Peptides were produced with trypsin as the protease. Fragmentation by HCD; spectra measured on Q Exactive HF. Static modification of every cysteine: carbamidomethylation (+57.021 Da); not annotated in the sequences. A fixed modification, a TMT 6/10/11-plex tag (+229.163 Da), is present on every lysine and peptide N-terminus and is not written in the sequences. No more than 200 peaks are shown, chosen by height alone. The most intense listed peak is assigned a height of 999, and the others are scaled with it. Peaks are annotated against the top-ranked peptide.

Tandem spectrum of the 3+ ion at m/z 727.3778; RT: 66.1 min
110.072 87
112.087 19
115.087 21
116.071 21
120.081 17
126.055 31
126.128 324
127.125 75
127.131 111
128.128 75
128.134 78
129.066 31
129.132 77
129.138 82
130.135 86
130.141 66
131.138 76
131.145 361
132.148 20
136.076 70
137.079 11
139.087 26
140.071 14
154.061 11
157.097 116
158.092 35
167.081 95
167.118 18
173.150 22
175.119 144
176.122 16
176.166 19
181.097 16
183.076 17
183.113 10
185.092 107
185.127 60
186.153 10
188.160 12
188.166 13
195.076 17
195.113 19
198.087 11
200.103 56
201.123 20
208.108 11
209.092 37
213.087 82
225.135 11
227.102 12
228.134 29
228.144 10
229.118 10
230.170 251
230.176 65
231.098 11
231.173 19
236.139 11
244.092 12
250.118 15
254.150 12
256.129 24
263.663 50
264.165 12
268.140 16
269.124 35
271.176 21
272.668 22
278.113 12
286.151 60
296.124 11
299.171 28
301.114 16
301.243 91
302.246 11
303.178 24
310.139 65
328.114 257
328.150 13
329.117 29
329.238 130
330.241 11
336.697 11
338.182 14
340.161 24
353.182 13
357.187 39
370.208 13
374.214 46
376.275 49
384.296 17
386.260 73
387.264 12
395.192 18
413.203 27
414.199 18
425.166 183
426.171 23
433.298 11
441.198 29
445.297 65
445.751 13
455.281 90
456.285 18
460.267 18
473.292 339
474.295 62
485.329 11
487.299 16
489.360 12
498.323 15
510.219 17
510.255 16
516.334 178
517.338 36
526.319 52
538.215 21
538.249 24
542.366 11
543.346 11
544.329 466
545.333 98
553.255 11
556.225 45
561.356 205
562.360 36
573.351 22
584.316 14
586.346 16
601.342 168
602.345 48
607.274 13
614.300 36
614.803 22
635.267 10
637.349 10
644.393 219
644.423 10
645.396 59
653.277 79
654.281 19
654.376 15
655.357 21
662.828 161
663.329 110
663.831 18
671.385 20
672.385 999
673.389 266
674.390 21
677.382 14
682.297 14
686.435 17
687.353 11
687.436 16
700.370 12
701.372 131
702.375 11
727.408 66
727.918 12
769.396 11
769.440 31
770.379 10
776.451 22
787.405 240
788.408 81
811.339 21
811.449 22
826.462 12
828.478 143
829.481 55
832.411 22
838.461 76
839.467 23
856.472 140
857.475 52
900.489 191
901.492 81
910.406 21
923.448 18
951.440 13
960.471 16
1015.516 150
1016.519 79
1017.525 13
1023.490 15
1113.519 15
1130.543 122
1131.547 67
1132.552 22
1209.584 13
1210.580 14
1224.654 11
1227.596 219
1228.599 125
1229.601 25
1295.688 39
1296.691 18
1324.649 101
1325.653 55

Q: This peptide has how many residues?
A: 20 amino acid residues.

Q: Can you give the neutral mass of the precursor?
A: By the relation M = (m/z − 1.00728) × 3, M is 2179.112 Da.

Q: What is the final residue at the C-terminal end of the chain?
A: Arginine, symbol R.

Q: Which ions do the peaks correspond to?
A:
- 175.119: y1 +R
- 303.178: y2 +Q
- 374.214: y3 +A
- 487.299: y4 +L
- 601.342: y6 +GG
- 787.405: y8 +DA
- 900.489: y9 +L
- 1015.516: y10 +D
- 1130.543: y11 +D
- 1227.596: y12 +P
- 614.300: y12++
- 1324.649: y13 +P
- 662.828: y13++
- 329.238: b1 +V
- 386.260: b2 +G
- 473.292: b3 +S
- 544.329: b4 +A
- 672.385: b5 +Q
- 769.440: b6 +P
- 856.472: b7 +S
- 158.092: y1-NH3
- 286.151: y2-NH3
- 357.187: y3-NH3
- 584.316: y6-NH3
- 769.396: y8-H2O
- 770.379: y8-NH3
- 1113.519: y11-NH3
- 1209.584: y12-H2O
- 1210.580: y12-NH3
- 455.281: b3-H2O
- 526.319: b4-H2O
- 654.376: b5-H2O
- 655.357: b5-NH3
- 838.461: b7-H2O
- 301.243: a1
- 445.297: a3
- 516.334: a4
- 644.393: a5
- 828.478: a7
- 129.066: internal-AG
- 157.097: internal-PS-CO
- 167.081: internal-PS-H2O
- 167.118: internal-PP-CO
- 185.092: internal-PS
- 185.127: internal-LA
- 195.113: internal-PP
- 200.103: internal-AQ
- 201.123: internal-DL-CO
- 213.087: internal-PD
- 228.134: internal-GGL
- 229.118: internal-DL
- 244.092: internal-DAG
- 299.171: internal-AGGL
- 301.114: internal-DAGG
- 310.139: internal-PPD
- 328.114: internal-PDD
- 370.208: internal-GLAQ
- 425.166: internal-PPDD
- 441.198: internal-PDDL
- 538.249: internal-PPDDL
- 556.225: internal-PDDLD
- 653.277: internal-PPDDLD
- 112.087: immonium R-NH3
- 230.170: cleaved tag
- 126.128: reporter ion
- 127.125: reporter ion
- 127.131: reporter ion
- 128.128: reporter ion
- 128.134: reporter ion
- 129.132: reporter ion
- 129.138: reporter ion
- 130.135: reporter ion
- 130.141: reporter ion
- 131.138: reporter ion
- 131.145: reporter ion
- 132.148: reporter ion iso1
- 176.122: y1 iso1
- 231.173: cleaved tag iso1
- 302.246: a1 iso1
- 329.117: internal-PDD iso1
- 330.241: b1 iso1
- 387.264: b2 iso1
- 426.171: internal-PPDD iso1
- 456.285: b3-H2O iso1
- 474.295: b3 iso1
- 517.338: a4 iso1
- 545.333: b4 iso1
- 602.345: y6 iso1
- 614.803: y12++ iso1
- 645.396: a5 iso1
- 654.281: internal-PPDDLD iso1
- 663.329: y13++ iso1
- 663.831: y13++ iso2
- 673.389: b5 iso1
- 674.390: b5 iso2
- 788.408: y8 iso1
- 829.481: a7 iso1
- 839.467: b7-H2O iso1
- 857.475: b7 iso1
- 901.492: y9 iso1
- 1016.519: y10 iso1
- 1017.525: y10 iso2
- 1131.547: y11 iso1
- 1132.552: y11 iso2
- 1228.599: y12 iso1
- 1229.601: y12 iso2
- 1325.653: y13 iso1

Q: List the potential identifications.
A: VGSAQPSPPDDLDAGGLAQR
Certainty: 0.99

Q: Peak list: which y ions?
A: y1, y2, y3, y4, y6, y8, y9, y10, y11, y12 and y13.

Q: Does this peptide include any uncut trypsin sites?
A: There are none.

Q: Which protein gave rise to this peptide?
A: EH domain-binding protein 1-like protein 1 (EHBP1L1, Q8N3D4), residues 1162 to 1181.

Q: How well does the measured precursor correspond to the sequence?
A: The error is +2.0 ppm, given a calculated m/z of 727.3763.